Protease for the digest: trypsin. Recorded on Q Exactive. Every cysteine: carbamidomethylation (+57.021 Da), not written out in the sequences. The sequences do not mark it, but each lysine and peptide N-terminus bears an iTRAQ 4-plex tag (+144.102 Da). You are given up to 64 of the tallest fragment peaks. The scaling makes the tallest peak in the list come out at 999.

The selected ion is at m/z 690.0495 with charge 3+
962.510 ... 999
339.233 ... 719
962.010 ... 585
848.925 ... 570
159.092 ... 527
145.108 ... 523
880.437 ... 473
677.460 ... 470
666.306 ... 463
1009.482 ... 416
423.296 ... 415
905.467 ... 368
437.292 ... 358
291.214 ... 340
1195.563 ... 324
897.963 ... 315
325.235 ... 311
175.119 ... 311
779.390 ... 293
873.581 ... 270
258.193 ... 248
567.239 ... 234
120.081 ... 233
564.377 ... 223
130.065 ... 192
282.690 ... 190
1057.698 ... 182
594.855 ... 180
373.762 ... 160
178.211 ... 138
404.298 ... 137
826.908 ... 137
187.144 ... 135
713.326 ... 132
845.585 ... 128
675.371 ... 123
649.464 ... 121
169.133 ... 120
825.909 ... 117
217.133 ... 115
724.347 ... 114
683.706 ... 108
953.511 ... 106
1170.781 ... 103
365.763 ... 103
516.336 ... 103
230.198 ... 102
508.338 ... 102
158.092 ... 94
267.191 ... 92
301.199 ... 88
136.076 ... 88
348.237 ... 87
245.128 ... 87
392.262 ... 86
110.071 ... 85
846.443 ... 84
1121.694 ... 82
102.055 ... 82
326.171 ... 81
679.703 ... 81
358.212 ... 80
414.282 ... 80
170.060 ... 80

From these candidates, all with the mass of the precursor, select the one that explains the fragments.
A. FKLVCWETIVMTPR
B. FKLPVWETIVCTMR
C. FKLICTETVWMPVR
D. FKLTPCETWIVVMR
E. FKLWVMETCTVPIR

Answer: B (FKLPVWETIVCTMR). Match counts for b and y ions: 5 for A, 14 for B, 6 for C, 5 for D and 6 for E.

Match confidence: 99%
Peak assignments: 102.055 (imm. E); 120.081 (imm. F); 145.108 (intact tag); 158.092 (y1-NH3); 159.092 (imm. W); 175.119 (y1); 282.690 (b2²⁺); 339.233 (b3²⁺); 437.292 (b5²⁺); 564.377 (b2); 567.239 (y4); 594.855 (b7²⁺); 649.464 (a3); 666.306 (y5); 677.460 (b3); 779.390 (y6); 845.585 (a5); 873.581 (b5); 880.437 (y7); 1009.482 (y8); 1195.563 (y9)